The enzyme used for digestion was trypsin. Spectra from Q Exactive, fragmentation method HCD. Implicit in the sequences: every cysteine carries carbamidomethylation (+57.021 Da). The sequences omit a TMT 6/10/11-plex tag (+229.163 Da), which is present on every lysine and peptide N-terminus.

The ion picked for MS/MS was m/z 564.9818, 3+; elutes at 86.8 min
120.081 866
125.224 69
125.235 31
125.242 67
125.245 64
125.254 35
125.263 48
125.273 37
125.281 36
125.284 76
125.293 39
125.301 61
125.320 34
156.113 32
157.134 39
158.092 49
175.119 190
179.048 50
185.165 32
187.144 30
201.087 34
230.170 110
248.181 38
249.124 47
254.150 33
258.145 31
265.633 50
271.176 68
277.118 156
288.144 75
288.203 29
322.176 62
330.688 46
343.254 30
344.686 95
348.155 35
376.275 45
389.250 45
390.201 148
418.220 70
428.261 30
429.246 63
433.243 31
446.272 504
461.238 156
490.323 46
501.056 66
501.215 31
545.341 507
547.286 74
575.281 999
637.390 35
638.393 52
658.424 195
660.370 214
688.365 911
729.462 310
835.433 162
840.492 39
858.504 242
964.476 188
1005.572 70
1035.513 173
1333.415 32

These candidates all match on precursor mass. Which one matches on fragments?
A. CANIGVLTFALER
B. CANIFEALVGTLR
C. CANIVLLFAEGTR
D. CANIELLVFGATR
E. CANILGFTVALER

Answer: B
Matched b and y ions: 6 for A, 16 for B, 6 for C, 6 for D and 6 for E.

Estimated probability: 99%
Fragment assignments:
m/z 575.281: b3
m/z 688.365: b4
m/z 120.081: immonium F
m/z 545.341: y5
m/z 446.272: y4
m/z 729.462: y7
m/z 858.504: y8
m/z 660.370: a4
m/z 658.424: y6
m/z 175.119: y1
m/z 964.476: b6
m/z 1035.513: b7
m/z 835.433: b5
m/z 461.238: b2
m/z 277.118: internal FE
m/z 390.201: b1
m/z 230.170: tag ion
m/z 547.286: a3
m/z 1005.572: y9
m/z 271.176: y2-17
m/z 429.246: y4-17
m/z 158.092: y1-17
m/z 249.124: internal FE-28
m/z 389.250: y3
m/z 840.492: y8-18
m/z 348.155: internal FEA
m/z 201.087: internal EA
m/z 258.145: internal VGT
m/z 433.243: a2
m/z 428.261: y4-18
m/z 288.203: y2